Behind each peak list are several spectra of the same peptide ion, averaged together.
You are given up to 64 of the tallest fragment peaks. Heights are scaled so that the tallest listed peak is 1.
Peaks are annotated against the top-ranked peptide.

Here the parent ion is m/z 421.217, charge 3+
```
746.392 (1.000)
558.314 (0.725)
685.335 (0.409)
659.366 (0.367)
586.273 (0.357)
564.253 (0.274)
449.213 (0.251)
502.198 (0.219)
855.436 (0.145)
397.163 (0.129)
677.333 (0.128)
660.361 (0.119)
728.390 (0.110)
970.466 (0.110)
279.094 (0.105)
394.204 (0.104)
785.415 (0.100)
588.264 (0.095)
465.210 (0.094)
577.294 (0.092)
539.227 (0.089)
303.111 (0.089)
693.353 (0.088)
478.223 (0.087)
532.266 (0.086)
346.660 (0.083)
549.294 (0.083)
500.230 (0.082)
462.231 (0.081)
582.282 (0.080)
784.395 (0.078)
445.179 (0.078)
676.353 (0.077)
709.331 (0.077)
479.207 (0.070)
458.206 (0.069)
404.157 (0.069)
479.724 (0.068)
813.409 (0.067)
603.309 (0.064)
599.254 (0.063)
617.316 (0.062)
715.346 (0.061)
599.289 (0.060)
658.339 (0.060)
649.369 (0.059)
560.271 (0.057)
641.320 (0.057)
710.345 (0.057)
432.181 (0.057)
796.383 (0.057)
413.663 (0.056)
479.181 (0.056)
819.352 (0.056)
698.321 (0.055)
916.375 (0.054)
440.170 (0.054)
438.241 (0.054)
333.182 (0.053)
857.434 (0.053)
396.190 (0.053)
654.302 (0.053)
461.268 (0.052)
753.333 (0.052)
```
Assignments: 449.213 (y4) | 586.273 (y5) | 685.335 (y6) | 784.395 (y7) | 855.436 (y8) | 970.466 (y9) | 478.223 (b4) | 577.294 (b5) | 676.353 (b6) | 813.409 (b7) | 432.181 (y4-NH3) | 560.271 (b5-NH3) | 658.339 (b6-H2O) | 796.383 (b7-NH3) | 549.294 (a5) | 785.415 (a7) | 303.111 (internal-C[+57.0215]AA) | 397.163 (internal-VHC[+57.0215]) | 440.170 (internal-HC[+57.0215]AA)
Best match: KYDAVVHC[+57.0215]AAK
Match confidence: 99%
Other candidates: none found
Modified residues: carbamidomethylation on C8
Backbone bonds with an ion: 6 of 10

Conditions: Organism(s): Zea mays. Fragmentation was carried out by CID.